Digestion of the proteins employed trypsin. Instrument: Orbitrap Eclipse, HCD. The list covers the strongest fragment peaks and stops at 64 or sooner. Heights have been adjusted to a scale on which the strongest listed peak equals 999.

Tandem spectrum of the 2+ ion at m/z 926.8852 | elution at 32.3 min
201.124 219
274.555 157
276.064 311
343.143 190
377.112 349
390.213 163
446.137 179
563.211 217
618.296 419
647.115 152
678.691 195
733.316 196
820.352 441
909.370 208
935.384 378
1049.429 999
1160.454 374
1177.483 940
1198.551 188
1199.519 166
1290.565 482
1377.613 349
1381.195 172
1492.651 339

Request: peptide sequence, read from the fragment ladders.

The precursor ion (m/z 926.8852, charge 2+) has a neutral mass of 1851.756 Da.

In the y series, reading runs from the C-terminus and begins at water plus a proton (19.018):
y? 390.213: +371.195 = a gap, left open
y? 618.296: +228.083 = tentatively M + P, or N + N, order unknown
y? 733.316: +115.020 = D
y? 820.352: +87.036 = S
y? 935.384: +115.032 = D
y? 1049.429: +114.045 = N
y? 1177.483: +128.054 = Q
y? 1290.565: +113.082 = L/I
y? 1377.613: +87.048 = S
y? 1492.651: +115.038 = D
From the final y ion to the full peptide (MH+): 360.11 = a gap, left open

b-ion ladder, read starting at the N-terminus, from a single proton (1.007):
b2 201.124: +200.117 = tentatively L/I + S, or T + V, order unknown
b? 563.211: +362.087 = a gap, left open

Between the cleavages of b 201.124 and y 1492.651, by the precursor mass: 160.00 = C(+57.02)

From these steps alone: <200.117>C(cam)DSLQNDSD<228.083><371.195>. L stands for leucine or isoleucine, which have the same mass.

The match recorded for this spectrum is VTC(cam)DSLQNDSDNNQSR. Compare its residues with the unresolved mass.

200.117 Da is VT, whose residues add up to 200.116.
228.083 Da is NN, whose residues add up to 228.086.
371.195 Da is QSR, whose residues add up to 371.192.
The whole peptide comes to 1851.765 Da, against 1851.756 measured.

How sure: 99%
Marked peaks:
201.124	b2
276.064	internal C(cam)D
343.143	b3-H2O
377.112	internal TC(cam)D
390.213	y3
563.211	b5
618.296	y5
733.316	y6
820.352	y7
935.384	y8
1049.429	y9
1160.454	y10-NH3
1177.483	y10
1290.565	y11
1377.613	y12
1492.651	y13